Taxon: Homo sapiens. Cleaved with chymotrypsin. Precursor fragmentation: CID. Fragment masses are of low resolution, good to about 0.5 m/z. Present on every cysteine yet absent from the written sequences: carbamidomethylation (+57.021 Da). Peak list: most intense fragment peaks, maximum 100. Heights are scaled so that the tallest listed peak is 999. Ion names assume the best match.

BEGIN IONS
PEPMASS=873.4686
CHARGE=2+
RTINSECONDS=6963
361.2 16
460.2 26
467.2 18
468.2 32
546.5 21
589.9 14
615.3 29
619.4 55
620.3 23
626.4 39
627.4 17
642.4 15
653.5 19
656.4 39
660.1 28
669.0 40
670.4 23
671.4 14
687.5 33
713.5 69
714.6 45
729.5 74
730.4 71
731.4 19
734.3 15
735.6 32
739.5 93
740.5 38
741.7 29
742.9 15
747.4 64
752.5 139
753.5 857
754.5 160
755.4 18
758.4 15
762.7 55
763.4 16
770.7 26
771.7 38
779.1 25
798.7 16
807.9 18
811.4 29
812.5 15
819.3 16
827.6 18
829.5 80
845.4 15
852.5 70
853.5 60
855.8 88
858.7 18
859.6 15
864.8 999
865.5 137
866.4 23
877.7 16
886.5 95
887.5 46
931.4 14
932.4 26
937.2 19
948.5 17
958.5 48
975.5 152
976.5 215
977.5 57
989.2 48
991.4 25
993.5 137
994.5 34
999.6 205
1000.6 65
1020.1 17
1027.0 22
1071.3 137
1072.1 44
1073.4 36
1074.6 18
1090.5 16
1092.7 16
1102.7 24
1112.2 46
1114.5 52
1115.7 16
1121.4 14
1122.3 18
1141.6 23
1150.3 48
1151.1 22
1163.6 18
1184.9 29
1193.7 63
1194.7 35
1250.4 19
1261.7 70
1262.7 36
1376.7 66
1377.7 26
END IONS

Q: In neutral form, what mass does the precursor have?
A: 1744.923 Da, the result of (m/z minus 1.00728) times 2.

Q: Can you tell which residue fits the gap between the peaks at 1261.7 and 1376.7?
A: Observed 115.0, residue mass 115.0, matched to aspartate (D).

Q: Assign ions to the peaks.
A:
ion	m/z
y3	460.2
b4-NH3	468.2
b5-NH3	615.3
y5	656.4
b6-H2O	729.5
b6	747.4
y6	753.5
y6 iso1	754.5
y7	852.5
precursor-H2O^2+	864.8
b8-H2O	975.5
b8-NH3	976.5
b8-NH3 iso1	977.5
b8	993.5
b8 iso1	994.5
y8	999.6
y8 iso1	1000.6
y10	1261.7
y10 iso1	1262.7
y11	1376.7
y11 iso1	1377.7

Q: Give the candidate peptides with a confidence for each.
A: QLKDFDFVPPVVRW
Estimated confidence: probable

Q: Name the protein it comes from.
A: Complement C3 (C3, P01024), residues 1242 to 1255.